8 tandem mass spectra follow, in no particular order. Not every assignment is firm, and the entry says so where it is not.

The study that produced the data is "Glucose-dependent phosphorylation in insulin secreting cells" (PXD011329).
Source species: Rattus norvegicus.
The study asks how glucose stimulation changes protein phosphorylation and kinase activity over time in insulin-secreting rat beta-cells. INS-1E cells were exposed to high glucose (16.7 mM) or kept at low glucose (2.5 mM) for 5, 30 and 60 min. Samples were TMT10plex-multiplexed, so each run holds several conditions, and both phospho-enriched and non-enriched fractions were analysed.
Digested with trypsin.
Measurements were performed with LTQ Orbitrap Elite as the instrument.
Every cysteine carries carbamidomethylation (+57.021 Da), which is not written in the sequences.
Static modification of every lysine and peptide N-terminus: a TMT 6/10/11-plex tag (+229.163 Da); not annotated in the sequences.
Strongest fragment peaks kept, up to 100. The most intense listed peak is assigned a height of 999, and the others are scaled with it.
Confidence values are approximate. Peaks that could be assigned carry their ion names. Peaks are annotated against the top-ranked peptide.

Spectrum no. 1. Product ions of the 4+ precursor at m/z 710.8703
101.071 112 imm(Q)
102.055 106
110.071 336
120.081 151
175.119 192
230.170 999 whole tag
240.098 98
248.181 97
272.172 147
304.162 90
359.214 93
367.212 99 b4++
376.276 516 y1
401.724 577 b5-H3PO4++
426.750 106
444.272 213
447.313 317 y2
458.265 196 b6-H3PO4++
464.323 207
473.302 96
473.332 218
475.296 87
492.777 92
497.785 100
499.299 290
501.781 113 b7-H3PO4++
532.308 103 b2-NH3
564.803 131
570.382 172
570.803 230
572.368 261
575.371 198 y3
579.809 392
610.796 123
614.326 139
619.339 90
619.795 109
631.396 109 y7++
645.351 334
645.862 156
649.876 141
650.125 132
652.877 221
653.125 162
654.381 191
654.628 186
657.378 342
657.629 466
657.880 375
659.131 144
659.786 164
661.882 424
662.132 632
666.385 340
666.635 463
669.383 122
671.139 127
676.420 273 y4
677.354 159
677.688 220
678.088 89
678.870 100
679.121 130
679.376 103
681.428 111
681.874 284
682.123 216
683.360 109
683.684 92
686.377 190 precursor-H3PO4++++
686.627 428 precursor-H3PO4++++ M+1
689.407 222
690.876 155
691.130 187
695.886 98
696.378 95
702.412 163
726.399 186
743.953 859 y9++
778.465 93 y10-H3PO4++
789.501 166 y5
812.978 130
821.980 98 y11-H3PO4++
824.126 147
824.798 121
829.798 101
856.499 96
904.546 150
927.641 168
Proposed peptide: RYPSS[Phospho]ISSS[Phospho]PQKDLTQAK (prob. 90%)
Modified residues: phosphorylation on S5 and phosphorylation on S9 | Molecular formula: C109[13C]12H203N28[15N]3O42P2 | Backbone bonds with an ion: 8 of 17 | Precursor neutral mass: 2839.452 Da

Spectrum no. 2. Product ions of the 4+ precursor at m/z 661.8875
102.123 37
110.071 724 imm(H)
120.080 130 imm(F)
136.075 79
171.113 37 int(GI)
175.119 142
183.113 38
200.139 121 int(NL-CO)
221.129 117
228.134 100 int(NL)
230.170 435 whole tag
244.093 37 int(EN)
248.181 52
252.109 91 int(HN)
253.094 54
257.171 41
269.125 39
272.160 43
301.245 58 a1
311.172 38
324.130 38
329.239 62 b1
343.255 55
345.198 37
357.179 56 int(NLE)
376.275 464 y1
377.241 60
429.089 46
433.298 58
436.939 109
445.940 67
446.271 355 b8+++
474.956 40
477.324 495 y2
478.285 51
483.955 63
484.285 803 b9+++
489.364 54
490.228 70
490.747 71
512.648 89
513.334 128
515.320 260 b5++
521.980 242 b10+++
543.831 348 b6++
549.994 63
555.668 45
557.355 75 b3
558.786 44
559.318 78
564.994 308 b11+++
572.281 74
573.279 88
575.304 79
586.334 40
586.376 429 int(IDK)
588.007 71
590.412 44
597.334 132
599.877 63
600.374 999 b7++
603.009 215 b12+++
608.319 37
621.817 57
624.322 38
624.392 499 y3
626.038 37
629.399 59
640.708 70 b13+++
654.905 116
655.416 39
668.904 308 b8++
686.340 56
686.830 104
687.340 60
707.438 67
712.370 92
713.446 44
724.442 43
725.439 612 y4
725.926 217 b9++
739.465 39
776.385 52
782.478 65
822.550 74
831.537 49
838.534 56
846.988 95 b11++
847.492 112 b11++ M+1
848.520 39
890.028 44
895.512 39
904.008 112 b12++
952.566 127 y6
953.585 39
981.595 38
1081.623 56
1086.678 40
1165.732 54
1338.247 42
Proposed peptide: VIDKDGIHNLENITFTK (prob. 99%)
Modified residues: only the fixed ones | Molecular formula: C111[13C]12H201N26[15N]3O34 | Backbone bonds with an ion: 14 of 16 | Organism: Rattus norvegicus | Precursor neutral mass: 2643.521 Da

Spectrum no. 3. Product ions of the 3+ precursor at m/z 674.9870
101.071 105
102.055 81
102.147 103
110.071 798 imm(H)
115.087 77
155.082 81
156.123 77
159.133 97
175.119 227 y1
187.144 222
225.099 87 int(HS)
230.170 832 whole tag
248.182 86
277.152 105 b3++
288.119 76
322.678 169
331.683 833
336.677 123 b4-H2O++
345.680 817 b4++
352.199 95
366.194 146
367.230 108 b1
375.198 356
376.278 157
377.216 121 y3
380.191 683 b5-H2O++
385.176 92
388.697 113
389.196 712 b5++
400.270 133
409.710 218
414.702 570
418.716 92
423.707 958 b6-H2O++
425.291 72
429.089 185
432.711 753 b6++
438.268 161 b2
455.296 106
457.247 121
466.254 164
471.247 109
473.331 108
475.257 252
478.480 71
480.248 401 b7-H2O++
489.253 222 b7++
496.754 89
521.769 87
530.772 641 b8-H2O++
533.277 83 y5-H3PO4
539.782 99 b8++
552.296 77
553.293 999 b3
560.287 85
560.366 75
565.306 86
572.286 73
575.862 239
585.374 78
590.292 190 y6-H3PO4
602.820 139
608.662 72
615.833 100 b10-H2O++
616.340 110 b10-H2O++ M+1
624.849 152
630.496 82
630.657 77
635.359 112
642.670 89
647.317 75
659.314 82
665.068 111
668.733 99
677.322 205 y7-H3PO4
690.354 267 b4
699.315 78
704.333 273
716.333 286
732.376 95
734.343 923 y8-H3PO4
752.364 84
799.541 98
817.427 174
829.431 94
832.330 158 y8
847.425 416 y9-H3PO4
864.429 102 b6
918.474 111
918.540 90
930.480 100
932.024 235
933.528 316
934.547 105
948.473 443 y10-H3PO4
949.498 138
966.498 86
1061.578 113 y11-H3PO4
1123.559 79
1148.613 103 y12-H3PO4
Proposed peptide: HADHSSLTLGSGSS[Phospho]TTR (prob. 80%); HADHSSLTLGSGS[Phospho]STTR (prob. 15%)
Precursor neutral mass: 2021.939 Da

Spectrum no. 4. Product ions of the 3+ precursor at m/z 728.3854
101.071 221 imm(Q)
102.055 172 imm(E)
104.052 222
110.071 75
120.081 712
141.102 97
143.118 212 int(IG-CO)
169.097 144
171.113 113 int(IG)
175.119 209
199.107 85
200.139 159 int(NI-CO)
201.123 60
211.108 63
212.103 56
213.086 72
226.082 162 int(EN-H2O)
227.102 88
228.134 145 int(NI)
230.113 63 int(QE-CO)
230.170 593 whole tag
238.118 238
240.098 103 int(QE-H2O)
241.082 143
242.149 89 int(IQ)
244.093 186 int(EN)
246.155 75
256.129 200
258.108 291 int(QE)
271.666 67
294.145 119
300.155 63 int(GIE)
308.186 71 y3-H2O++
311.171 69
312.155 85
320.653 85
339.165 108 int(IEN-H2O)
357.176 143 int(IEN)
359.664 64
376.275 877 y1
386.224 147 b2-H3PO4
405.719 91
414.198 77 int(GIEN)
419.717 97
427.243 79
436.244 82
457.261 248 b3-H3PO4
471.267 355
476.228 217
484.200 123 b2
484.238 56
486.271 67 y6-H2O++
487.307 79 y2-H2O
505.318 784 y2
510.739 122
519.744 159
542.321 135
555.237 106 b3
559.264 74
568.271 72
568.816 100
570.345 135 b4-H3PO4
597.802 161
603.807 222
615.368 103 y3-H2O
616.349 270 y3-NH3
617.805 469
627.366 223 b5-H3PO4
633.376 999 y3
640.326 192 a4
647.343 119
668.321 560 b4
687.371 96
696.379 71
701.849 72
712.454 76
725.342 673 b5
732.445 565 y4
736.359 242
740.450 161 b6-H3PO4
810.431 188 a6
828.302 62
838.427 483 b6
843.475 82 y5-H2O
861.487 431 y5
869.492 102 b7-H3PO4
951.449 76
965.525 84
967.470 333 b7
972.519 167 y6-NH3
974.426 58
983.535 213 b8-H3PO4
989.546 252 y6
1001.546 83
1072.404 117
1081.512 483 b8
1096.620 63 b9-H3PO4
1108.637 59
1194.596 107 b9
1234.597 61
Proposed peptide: SS[Phospho]AIGIENIQEVQEK (prob. 65%); S[Phospho]SAIGIENIQEVQEK (prob. 30%)
Organism: Rattus norvegicus | Precursor neutral mass: 2182.134 Da

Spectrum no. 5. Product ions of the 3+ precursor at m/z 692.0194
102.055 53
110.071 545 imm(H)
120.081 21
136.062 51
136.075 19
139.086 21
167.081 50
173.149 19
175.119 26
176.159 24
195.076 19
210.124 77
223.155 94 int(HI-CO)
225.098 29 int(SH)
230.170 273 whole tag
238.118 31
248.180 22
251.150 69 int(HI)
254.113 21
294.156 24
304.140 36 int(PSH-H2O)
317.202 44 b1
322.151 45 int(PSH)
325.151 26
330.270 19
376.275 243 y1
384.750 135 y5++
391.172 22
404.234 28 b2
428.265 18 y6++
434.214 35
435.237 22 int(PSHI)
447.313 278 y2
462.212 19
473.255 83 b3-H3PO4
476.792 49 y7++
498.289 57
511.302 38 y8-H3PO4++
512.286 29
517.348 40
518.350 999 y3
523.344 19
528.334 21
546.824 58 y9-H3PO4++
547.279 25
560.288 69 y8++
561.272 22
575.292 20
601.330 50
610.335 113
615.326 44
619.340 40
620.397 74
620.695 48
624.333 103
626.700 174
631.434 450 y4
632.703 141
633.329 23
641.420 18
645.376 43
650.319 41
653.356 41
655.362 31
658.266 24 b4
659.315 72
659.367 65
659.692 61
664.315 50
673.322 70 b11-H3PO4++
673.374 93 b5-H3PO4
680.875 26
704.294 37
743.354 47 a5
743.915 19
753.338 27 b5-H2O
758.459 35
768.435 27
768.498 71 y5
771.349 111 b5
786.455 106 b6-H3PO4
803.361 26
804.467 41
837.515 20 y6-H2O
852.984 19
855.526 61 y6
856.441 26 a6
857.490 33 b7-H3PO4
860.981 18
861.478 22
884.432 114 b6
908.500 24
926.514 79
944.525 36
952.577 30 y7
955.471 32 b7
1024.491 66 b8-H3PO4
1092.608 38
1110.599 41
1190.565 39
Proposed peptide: SSS[Phospho]SLLAS[Phospho]PSHIAAK (prob. 85%); SSSS[Phospho]LLAS[Phospho]PSHIAAK (prob. 10%)
Modified residues: phosphorylation on S3 and phosphorylation on S8 | Molecular formula: C78[13C]8H148N20[15N]2O32P2 | Backbone bonds with an ion: 13 of 14 | Precursor neutral mass: 2073.036 Da

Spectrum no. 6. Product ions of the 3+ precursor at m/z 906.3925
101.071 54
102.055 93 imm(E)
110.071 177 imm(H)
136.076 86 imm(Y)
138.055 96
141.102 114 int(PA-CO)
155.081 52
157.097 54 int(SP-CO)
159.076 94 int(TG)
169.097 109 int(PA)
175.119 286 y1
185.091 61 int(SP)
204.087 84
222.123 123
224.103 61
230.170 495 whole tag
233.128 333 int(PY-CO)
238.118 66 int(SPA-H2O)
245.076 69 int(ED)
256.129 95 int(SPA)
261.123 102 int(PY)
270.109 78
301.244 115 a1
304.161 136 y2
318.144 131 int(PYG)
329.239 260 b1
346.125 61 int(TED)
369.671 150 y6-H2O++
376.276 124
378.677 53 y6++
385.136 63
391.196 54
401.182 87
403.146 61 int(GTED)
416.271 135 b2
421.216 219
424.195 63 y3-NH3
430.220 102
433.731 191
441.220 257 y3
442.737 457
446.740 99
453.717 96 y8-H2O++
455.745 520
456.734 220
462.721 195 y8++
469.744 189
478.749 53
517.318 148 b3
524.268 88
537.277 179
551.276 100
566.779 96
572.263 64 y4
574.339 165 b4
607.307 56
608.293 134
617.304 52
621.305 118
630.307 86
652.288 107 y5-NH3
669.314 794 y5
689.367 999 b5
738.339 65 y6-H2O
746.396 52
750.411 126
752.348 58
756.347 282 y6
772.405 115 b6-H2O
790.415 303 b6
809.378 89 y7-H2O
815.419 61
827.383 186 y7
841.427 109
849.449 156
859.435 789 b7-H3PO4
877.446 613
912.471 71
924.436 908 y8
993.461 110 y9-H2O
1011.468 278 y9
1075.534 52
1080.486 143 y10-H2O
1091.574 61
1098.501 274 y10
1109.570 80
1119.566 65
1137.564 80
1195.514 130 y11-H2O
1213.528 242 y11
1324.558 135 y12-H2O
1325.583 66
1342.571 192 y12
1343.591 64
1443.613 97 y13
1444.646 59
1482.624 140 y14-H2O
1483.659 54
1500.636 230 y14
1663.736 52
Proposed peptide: VSTGDTS[Phospho]PYGTEDSSPASPMHER (prob. 90%); VSTGDTSPYGT[Phospho]EDSSPASPMHER (prob. 5%)
Modified residues: phosphorylation on S7 | Molecular formula: C106[13C]4H171N29[15N]O46PS | Backbone bonds with an ion: 20 of 22 | Precursor neutral mass: 2716.156 Da

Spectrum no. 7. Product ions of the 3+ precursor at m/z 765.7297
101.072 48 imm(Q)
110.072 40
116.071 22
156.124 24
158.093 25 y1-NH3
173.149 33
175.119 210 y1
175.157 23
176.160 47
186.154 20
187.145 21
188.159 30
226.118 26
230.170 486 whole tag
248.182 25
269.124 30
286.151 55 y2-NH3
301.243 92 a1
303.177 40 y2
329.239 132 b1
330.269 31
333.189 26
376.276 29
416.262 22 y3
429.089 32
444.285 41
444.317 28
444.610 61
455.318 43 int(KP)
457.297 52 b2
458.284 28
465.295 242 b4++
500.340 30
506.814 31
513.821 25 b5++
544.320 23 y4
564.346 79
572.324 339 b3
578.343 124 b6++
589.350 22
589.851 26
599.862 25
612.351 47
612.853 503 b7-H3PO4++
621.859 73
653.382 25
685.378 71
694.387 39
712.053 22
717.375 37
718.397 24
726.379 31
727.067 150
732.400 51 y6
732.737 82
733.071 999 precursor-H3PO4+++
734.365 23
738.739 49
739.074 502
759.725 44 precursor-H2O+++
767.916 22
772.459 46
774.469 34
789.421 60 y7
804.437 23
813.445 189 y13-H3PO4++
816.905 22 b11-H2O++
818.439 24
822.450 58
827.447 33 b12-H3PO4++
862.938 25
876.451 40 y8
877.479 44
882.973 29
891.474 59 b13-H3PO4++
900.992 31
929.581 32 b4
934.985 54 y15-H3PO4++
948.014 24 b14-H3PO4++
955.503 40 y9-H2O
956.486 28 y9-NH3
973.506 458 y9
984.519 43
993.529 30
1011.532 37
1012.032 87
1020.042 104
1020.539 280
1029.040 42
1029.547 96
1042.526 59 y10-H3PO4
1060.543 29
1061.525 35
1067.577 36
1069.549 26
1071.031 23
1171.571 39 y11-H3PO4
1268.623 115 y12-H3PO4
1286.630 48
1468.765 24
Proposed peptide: VQDKPES[Phospho]PSGSTQIQR (prob. 99%)
Modified residues: phosphorylation on S7 | Molecular formula: C88[13C]8H162N25[15N]2O35P | Backbone bonds with an ion: 14 of 15 | Organism: Rattus norvegicus | Precursor neutral mass: 2294.167 Da

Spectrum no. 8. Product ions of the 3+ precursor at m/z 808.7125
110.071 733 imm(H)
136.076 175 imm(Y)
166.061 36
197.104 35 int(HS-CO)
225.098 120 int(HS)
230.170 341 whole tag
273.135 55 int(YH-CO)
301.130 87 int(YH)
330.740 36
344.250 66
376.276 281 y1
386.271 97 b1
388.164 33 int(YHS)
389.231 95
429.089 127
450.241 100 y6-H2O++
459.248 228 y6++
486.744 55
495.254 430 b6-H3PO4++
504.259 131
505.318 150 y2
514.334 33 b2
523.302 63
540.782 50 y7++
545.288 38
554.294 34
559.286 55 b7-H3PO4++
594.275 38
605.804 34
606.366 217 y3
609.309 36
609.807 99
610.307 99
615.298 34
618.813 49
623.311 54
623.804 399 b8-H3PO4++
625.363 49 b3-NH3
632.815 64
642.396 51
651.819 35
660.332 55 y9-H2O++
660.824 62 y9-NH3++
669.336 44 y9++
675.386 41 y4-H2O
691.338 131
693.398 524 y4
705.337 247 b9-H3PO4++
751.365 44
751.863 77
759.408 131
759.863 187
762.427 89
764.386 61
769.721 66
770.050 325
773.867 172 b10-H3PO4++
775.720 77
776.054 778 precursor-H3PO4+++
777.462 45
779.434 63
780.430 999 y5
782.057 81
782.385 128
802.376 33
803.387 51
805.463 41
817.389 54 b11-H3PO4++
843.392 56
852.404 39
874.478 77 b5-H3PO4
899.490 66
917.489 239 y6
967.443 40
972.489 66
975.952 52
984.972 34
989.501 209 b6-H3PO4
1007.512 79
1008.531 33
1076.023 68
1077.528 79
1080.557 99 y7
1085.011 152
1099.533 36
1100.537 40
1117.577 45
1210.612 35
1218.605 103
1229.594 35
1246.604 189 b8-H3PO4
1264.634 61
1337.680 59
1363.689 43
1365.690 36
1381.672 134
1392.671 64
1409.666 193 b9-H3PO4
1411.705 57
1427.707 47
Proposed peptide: RQQYS[Phospho]DQEYHSSTEK (prob. 99%)
Modified residues: phosphorylation on S5 | Molecular formula: C94[13C]8H157N26[15N]2O38P | Backbone bonds with an ion: 10 of 14 | Precursor neutral mass: 2423.116 Da